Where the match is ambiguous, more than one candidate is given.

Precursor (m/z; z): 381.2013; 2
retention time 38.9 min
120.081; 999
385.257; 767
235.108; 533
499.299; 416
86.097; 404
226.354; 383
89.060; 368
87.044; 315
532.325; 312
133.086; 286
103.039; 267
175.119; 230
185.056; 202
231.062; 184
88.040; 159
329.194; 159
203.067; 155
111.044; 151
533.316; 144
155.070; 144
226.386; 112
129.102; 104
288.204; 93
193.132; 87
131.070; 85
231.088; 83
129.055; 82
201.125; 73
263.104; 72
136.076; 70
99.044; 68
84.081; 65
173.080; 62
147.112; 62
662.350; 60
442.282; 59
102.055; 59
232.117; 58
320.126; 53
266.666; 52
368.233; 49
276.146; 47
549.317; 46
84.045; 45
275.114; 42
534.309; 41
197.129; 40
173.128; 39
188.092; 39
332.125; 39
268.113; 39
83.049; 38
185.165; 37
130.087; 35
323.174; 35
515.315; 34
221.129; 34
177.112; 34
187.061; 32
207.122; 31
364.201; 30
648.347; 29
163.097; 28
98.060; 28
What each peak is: y1 at 175.119, y3 at 329.194, y4 at 442.282, y5 at 499.299, b2 at 263.104, b3 at 320.126, a1 at 88.040, a2 at 235.108, imm L/I at 86.097, imm F at 120.081
Call: DFGLGPR
Estimated confidence: 85%
PTMs: none
Chemical formula: C34H52N10O10
Calculated mass: 760.3868 Da
Precursor error: +1.7 ppm
Cleavages seen: 4 of 6
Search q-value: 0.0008
Protein match: GPALPP motifs-containing protein 1 (GPALPP1, Q8IXQ4)
Species: Homo sapiens
Residues the ladder does not order: D1-F2, G5-P6

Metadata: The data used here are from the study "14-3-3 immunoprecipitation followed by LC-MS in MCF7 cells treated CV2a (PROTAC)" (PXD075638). Sample: Homo sapiens. Sample conditions: strain: MCF7; material: cells; extract: pan-14-3-3 immunoprecipitation. The proteins had been digested by trypsin. Which instrument and fragmentation? Orbitrap Exploris 480 and HCD.